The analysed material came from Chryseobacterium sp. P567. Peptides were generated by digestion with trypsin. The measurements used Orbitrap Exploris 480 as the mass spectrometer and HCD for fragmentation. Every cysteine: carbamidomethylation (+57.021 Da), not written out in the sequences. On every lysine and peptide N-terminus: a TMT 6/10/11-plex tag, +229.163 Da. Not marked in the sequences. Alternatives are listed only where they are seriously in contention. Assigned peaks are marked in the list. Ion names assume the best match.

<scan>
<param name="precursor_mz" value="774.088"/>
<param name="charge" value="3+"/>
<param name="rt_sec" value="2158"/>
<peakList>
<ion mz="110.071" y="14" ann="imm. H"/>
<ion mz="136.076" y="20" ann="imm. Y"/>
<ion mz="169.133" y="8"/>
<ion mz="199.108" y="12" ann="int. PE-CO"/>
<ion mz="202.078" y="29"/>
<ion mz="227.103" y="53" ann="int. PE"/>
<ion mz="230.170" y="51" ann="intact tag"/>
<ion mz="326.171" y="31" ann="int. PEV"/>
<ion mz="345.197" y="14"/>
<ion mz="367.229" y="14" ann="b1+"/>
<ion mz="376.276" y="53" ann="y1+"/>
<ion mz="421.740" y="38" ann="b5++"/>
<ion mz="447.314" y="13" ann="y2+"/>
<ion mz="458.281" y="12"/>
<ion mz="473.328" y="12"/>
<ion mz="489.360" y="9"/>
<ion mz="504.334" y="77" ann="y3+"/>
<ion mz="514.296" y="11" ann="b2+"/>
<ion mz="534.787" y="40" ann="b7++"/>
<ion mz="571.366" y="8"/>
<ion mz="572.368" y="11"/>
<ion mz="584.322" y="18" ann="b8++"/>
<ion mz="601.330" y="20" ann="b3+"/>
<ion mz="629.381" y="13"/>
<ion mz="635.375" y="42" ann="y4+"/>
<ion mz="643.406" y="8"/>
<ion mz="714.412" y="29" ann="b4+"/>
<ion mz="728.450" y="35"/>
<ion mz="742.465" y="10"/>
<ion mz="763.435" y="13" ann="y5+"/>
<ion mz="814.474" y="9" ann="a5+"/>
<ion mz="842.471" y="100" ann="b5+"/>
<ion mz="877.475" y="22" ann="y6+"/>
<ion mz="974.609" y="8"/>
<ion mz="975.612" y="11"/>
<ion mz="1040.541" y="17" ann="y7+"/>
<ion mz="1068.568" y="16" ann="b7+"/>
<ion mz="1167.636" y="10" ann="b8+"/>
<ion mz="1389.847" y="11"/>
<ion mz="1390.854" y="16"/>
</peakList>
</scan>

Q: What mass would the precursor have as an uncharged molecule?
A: Result 2319.242 Da; calc: (m/z − 1.00728) × 3.

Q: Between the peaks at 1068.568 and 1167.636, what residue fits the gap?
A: Measured gap 99.068 versus residue mass 99.068: a match to valine (V).

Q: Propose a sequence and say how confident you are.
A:
#1 HFSLQPEVLYNQMGAK - 99%

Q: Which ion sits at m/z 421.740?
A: What appears at m/z 421.740 is b5++, namely the first 5 residues (HFSLQ), charge 2+.

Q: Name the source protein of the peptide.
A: PorT family protein (EU348_10875, A0A411DMS7, Chryseobacterium indologenes), residues 82 to 97.

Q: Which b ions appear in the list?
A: b1, b2, b3, b4, b5, b7 and b8.

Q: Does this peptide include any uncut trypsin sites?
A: No missed cleavages.